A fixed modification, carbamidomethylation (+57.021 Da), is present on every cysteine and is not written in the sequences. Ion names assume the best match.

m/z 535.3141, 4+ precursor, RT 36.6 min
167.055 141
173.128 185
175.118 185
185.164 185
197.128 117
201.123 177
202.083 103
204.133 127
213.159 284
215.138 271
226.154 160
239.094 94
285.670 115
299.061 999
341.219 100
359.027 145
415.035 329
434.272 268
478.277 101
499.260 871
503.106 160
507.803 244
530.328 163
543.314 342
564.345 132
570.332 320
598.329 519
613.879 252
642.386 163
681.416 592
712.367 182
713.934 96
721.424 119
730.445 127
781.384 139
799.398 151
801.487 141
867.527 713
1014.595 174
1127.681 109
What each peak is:
- internal SI-CO, 173.13
- internal IV-CO, 185.16
- internal VP, 197.13
- internal SI, 201.12
- internal NS, 202.08
- internal IV, 213.16
- internal PK, 226.15
- y8 2+, 434.27
- b5, 499.26
- y9 2+, 507.80
- y5, 543.31
- y10 2+, 564.35
- a6, 570.33
- b6, 598.33
- y11 2+, 613.88
- y6, 642.39
- b7, 712.37
- y13 2+, 713.93
- b8-H2O, 781.38
- b8, 799.40
- y8, 867.53
- y9, 1014.60
- y10, 1127.68
Peptide matches:
  ARDVGVNSIVLFPKVPDALK	99%
Modified residues: none
Error: +0.6 ppm
Explained intensity: 60%
Observed mass: 2137.227 Da
Residues the ladder does not order: A1-G5, P13-K14, P16-K20

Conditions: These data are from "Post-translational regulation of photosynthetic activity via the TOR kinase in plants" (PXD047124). The sample material stems from Nicotiana benthamiana. Conditions of this sample: material: leaf; treatment: vehicle (DMSO). Proteins were subjected to digestion with trypsin. Run on Q Exactive, fragmented with HCD.